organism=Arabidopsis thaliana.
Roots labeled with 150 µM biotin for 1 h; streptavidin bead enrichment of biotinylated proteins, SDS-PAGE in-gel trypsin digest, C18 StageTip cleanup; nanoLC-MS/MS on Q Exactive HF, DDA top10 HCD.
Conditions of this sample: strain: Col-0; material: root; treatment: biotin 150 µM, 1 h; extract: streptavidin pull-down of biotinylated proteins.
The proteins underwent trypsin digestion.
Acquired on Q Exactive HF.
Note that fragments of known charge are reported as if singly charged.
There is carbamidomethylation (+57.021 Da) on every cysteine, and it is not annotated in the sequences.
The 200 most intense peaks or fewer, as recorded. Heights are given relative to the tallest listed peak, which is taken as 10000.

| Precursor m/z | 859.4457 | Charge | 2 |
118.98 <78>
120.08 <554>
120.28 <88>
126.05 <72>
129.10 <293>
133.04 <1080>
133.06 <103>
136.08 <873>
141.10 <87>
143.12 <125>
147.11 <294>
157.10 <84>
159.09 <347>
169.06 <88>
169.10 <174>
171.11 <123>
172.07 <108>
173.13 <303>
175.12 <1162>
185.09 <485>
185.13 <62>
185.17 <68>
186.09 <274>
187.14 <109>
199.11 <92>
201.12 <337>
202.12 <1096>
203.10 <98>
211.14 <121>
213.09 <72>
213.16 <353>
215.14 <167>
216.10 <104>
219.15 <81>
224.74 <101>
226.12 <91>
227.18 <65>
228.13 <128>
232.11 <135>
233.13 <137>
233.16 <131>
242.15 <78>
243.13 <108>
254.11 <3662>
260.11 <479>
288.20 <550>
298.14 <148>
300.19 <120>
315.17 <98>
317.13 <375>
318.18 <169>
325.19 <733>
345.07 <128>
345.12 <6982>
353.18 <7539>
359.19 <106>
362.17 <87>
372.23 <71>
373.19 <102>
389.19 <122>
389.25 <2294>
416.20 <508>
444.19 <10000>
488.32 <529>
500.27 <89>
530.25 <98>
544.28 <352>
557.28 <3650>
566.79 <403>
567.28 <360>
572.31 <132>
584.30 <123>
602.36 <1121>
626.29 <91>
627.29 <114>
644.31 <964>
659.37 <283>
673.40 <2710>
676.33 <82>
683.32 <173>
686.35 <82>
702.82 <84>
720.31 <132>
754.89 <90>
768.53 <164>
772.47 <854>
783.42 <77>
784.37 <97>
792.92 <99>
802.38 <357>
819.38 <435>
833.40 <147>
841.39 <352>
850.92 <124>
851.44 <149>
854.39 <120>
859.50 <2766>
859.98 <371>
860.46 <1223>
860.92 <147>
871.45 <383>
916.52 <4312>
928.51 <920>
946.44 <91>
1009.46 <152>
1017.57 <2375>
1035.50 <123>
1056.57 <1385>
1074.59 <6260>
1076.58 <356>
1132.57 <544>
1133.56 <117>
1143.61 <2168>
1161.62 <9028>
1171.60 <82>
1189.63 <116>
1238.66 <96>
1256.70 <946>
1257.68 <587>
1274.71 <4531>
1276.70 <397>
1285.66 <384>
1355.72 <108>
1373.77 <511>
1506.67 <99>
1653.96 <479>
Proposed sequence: (fo)-GVCVLSGTGSVANVTLR
Match confidence: 0.90
Close rivals: none found
Mods: formylation on the N-terminus
Chemical formula: C71H124N22O25S
Calculated monoisotopic mass: 1716.8829 Da
Mass error: -3.5 ppm
Explained intensity: 69%
Bonds covered: 14 of 16
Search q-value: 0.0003
Taxon: Arabidopsis thaliana
Observed mass: 1716.877 Da
Residues whose order the peaks leave open: G1-V2, G9-S10
Ion assignments: 133.04 imm C(cam); 143.12 int(VA-CO); 157.10 a2; 171.11 int(VA); 173.13 int(LS-CO); 175.12 y1; 185.09 b2; 185.17 int(VL-CO); 186.09 int(AN); 187.14 int(TL-CO); 201.12 int(LS); 213.16 int(VL); 215.14 int(TL); 216.10 int(GTG); 232.11 int(VC-CO); 260.11 int(VC); 288.20 y2; 300.19 int(VLS); 315.17 int(NVT); 317.13 a3; 345.12 b3; 373.19 int(CVL); 389.25 y3; 416.20 a4; 444.19 b4; 488.32 y4; 557.28 b5; 572.31 y12-H2O^2+; 602.36 y5; 626.29 b6-H2O; 644.31 b6; 673.40 y6; 683.32 b7-H2O; 772.47 y7; 784.37 b8-H2O; 802.38 b8; 841.39 b9-H2O; 916.52 y9; 946.44 b10; 1017.57 y10; 1056.57 y11-H2O; 1074.59 y11; 1143.61 y12-H2O; 1161.62 y12; 1256.70 y13-H2O; 1257.68 y13-NH3; 1274.71 y13; 1373.77 y14